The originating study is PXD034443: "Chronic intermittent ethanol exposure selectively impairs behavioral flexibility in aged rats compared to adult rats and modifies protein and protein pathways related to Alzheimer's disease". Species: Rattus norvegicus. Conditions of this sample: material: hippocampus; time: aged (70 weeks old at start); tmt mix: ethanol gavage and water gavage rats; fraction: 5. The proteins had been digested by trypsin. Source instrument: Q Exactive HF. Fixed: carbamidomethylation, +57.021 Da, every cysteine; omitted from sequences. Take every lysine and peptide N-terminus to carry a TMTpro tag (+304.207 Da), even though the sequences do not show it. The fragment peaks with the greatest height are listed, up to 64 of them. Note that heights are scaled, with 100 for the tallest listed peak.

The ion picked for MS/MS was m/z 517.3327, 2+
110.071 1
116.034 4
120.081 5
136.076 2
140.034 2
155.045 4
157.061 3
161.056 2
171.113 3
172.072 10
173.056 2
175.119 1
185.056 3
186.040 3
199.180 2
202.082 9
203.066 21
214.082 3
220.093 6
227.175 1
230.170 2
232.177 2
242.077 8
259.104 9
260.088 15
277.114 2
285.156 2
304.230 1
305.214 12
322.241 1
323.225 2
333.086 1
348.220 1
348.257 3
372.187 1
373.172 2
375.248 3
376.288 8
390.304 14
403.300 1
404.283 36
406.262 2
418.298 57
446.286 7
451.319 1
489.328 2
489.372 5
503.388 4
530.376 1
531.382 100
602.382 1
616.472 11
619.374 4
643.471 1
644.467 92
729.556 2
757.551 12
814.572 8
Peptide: ILIIGNS
How sure: 30%
Other contenders: LLIIGNS - 30%; LLLIGNS - 30%
Leucine and isoleucine cannot be told apart here.
Neutral mass: 1032.651 Da
Fragment matches (top candidate):
110.071 1 n/a
116.034 4 n/a
120.081 5 n/a
136.076 2 n/a
140.034 2 n/a
155.045 4 n/a
157.061 3 n/a
161.056 2 n/a
171.113 3 internal IG
172.072 10 internal GN
173.056 2 n/a
175.119 1 n/a
185.056 3 n/a
186.040 3 n/a
199.180 2 internal LI-CO
202.082 9 y2-H2O
203.066 21 y2-NH3
214.082 3 n/a
220.093 6 y2
227.175 1 internal LI
230.170 2 n/a
232.177 2 n/a
242.077 8 n/a
259.104 9 y3-H2O
260.088 15 y3-NH3
277.114 2 y3
285.156 2 internal IGN
304.230 1 n/a
305.214 12 intact tag
322.241 1 n/a
323.225 2 n/a
333.086 1 n/a
348.220 1 n/a
348.257 3 n/a
372.187 1 y4-H2O
373.172 2 y4-NH3
375.248 3 n/a
376.288 8 n/a
390.304 14 a1
403.300 1 n/a
404.283 36 n/a
406.262 2 n/a
418.298 57 b1
446.286 7 n/a
451.319 1 n/a
489.328 2 n/a
489.372 5 n/a
503.388 4 a2
530.376 1 n/a
531.382 100 b2
602.382 1 n/a
616.472 11 a3
619.374 4 n/a
643.471 1 n/a
644.467 92 b3
729.556 2 a4
757.551 12 b4
814.572 8 b5